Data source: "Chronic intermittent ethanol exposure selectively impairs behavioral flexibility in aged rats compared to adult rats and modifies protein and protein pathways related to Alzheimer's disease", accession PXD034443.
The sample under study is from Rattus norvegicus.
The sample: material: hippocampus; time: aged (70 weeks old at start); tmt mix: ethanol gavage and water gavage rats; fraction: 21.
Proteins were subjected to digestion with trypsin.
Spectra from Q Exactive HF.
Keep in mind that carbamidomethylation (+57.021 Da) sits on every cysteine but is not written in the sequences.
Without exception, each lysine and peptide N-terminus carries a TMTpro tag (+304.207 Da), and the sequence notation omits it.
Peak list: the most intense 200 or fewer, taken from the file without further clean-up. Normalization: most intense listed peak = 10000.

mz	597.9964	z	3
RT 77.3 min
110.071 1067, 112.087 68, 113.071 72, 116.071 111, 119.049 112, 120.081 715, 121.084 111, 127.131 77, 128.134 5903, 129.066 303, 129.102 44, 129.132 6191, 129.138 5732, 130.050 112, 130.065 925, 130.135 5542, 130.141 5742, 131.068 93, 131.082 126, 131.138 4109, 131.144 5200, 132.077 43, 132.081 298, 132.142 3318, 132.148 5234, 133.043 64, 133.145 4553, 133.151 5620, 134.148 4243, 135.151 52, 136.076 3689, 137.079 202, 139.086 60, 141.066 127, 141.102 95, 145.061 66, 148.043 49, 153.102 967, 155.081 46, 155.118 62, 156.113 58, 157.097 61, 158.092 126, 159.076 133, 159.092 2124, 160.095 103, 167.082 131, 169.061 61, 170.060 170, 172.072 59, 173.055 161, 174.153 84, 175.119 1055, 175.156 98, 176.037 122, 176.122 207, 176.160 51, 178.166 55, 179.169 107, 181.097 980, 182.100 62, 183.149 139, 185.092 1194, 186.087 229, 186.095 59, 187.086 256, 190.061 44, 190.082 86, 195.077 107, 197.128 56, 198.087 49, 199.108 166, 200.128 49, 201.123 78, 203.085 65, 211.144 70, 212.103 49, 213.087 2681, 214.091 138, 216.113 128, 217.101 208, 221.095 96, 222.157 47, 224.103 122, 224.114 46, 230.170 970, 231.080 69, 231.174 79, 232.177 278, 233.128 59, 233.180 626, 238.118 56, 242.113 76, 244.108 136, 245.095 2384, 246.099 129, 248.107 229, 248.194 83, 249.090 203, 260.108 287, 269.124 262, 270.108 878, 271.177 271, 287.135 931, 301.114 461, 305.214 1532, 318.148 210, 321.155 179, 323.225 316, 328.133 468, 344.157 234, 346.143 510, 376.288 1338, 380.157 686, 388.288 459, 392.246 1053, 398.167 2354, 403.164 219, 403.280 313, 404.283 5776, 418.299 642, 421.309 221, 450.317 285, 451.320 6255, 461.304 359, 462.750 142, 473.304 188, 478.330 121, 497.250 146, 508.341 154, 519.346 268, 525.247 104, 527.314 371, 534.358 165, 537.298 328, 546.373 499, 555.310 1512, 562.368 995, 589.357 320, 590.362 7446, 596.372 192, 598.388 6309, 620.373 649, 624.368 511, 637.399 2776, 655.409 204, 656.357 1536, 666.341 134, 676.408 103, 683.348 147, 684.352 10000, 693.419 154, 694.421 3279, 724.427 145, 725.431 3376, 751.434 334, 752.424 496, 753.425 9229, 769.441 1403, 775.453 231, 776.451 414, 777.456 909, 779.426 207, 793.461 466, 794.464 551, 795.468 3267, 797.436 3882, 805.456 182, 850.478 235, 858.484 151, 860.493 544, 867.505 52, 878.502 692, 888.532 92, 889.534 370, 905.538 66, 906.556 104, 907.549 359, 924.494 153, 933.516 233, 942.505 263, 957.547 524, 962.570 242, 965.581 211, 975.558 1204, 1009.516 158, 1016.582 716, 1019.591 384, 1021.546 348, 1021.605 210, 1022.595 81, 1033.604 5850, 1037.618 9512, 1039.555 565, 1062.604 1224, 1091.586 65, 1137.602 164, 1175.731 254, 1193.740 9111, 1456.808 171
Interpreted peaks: 127.131 (reporter), 128.134 (reporter), 129.132 (reporter), 129.138 (reporter), 130.135 (reporter), 130.141 (reporter), 131.138 (reporter), 131.144 (reporter), 132.142 (reporter), 132.148 (reporter), 133.145 (reporter), 133.151 (reporter), 134.148 (reporter), 135.151 (reporter), 136.076 (imm. Y), 137.079 (imm. Y M+1), 159.092 (imm. W), 160.095 (imm. W M+1), 305.214 (intact tag), 328.133 (PM[Oxidation]T-H2O internal), 346.143 (PM[Oxidation]T internal), 376.288 (a1+), 403.164 (PM[Oxidation]TG internal), 404.283 (b1+), 451.320 (y1+), 462.750 (y5-H2O++), 562.368 (a2+), 590.362 (b2+), 620.373 (y2-NH3+), 637.399 (y2+), 676.408 (y3-H2O+), 694.421 (y3+), 725.431 (a3+), 753.425 (b3+), 777.456 (y4-H2O+), 795.468 (y4+), 850.478 (b4+), 878.502 (y5-CH4SO+), 924.494 (y5-H2O+), 933.516 (b5-CH4SO+), 942.505 (y5+), 975.558 (y6-CH4SO+), 1021.546 (y6-H2O+), 1039.555 (y6+), 1091.586 (b7-CH4SO+)
Sequence: VWYPM[Oxidation]TGWK
Match probability: 0.99
Modified residues: oxidation on M5; Intensity explained: 56%; Cleavages seen: 8 of 8; Residues whose order the peaks leave open: none